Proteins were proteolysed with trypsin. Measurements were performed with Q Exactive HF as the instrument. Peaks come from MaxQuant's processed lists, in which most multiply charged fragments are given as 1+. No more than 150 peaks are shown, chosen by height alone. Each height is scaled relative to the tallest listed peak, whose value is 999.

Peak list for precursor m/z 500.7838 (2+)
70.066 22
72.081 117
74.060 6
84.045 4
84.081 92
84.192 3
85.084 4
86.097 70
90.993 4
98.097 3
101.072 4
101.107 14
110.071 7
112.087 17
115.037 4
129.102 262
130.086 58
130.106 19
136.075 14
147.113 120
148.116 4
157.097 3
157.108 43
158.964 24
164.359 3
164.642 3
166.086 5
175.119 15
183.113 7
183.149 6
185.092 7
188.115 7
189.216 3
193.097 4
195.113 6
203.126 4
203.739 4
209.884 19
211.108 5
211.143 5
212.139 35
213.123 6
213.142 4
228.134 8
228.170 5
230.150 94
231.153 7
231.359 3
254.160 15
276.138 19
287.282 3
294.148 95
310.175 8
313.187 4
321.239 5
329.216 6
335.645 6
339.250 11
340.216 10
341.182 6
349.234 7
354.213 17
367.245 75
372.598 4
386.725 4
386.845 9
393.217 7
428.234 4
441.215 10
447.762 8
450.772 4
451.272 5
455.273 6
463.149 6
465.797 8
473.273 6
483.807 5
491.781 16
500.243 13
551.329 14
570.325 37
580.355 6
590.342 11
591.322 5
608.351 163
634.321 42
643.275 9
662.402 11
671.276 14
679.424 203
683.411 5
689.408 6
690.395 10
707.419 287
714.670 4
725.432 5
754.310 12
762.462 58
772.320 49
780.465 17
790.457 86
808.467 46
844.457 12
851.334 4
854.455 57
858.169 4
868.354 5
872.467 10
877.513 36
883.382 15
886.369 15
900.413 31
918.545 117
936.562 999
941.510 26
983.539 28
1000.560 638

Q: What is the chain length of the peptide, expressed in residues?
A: A total of 9 residues.

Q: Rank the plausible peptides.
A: RPIPSGVM[+15.9949]K - 99%

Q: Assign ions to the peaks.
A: [(70.066, "immonium P"), (72.081, "immonium V"), (84.081, "immonium K-NH3"), (85.084, "immonium K-NH3 isotope"), (86.097, "immonium L/I"), (101.107, "immonium K"), (112.087, "immonium R-NH3"), (129.102, "y1-H2O"), (130.086, "y1-NH3"), (130.106, "y1-H2O isotope"), (147.113, "y1"), (148.116, "y1 isotope"), (230.150, "y2-CH4SO"), (231.153, "y2-CH4SO isotope"), (254.160, "b2"), (276.138, "y2-H2O"), (294.148, "y2"), (329.216, "y3-CH4SO"), (339.250, "a3"), (341.182, "PSGV internal"), (349.234, "b3-H2O"), (354.213, "b7 2+"), (367.245, "b3"), (393.217, "y3"), (473.273, "y5-CH4SO"), (491.781, "prec-H2O 2+"), (551.329, "b5"), (570.325, "y6-CH4SO"), (580.355, "a6"), (590.342, "b6-H2O"), (591.322, "b6-NH3"), (608.351, "b6"), (634.321, "y6"), (679.424, "a7"), (683.411, "y7-CH4SO"), (689.408, "b7-H2O"), (690.395, "b7-NH3"), (707.419, "b7"), (780.465, "y8-CH4SO"), (790.457, "b8-CH4SO"), (844.457, "y8"), (854.455, "b8"), (1000.560, "prec")]

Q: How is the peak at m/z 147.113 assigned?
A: The ion y1 gives the peak at m/z 147.113; it corresponds to the last residue (K), charge 1+.

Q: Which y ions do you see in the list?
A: y1, y2, y3, y6 and y8.